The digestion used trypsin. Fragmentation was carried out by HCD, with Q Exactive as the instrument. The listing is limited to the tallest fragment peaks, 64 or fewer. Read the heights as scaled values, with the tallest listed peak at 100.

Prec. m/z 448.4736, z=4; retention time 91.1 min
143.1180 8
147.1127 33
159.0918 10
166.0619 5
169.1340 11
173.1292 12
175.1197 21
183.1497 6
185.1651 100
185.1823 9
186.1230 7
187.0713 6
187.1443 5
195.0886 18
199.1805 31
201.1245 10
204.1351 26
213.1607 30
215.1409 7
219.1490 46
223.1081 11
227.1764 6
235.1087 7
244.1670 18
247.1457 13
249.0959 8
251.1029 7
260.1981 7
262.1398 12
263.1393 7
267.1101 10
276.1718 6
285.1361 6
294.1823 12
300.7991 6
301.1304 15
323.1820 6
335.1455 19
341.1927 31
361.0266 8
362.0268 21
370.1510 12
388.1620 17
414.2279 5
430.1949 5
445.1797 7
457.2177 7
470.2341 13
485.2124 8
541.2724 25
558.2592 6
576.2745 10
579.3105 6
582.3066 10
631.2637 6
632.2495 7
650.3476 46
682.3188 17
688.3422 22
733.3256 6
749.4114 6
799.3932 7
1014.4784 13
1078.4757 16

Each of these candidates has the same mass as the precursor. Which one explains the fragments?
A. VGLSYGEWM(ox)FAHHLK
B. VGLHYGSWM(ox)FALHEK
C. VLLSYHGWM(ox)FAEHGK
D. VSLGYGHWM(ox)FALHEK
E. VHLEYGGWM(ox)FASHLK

C. How many b and y ions match? 2 for A, 1 for B, 9 for C, 1 for D and 2 for E.

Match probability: 99%
Marked peaks: y1 = 147.1127, imm W = 159.0918, a2 = 185.1651, y2-H2O = 186.1230, y2 = 204.1351, b2 = 213.1607, y3-H2O = 323.1820, y3 = 341.1927, internal SYH-H2O = 370.1510, internal SYH = 388.1620, internal SYHG = 445.1797, y4 = 470.2341, internal FAEH = 485.2124, y5 = 541.2724, y6 = 688.3422, y12^2+ = 733.3256, y9-CH4SO = 1014.4784, y9 = 1078.4757